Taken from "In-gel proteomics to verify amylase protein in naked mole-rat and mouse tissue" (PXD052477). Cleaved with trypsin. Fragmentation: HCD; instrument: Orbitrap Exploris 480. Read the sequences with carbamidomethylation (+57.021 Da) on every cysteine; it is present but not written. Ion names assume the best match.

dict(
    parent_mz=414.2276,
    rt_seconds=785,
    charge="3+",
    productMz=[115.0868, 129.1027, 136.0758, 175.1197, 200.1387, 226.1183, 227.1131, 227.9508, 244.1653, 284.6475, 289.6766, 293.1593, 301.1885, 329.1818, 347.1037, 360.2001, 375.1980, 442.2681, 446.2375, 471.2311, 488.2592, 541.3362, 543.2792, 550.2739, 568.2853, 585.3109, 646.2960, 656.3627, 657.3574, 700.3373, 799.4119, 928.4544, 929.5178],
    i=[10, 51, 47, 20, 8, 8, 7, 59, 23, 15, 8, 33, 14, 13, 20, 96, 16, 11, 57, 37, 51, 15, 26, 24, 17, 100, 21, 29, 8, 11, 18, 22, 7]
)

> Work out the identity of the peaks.
m/z 175.12: y1
m/z 200.14: int AK
m/z 226.12: int PQ
m/z 284.65: y5-NH3^2+
m/z 293.16: y5^2+
m/z 329.18: int AKE
m/z 360.20: y3
m/z 442.27: b4
m/z 471.23: y4-NH3
m/z 488.26: y4
m/z 541.34: b5
m/z 568.29: y5-NH3
m/z 585.31: y5
m/z 656.36: b6
m/z 700.34: y6
m/z 799.41: y7
m/z 928.45: y8

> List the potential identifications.
IAKEVDPQGQR 0.99

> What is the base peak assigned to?
What appears at m/z 585.3109 is y5, namely the last 5 residues (PQGQR), charge 1+.

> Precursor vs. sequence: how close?
We calculate m/z 414.2263, so the error is +3.1 ppm.

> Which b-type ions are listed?
b4, b5 and b6.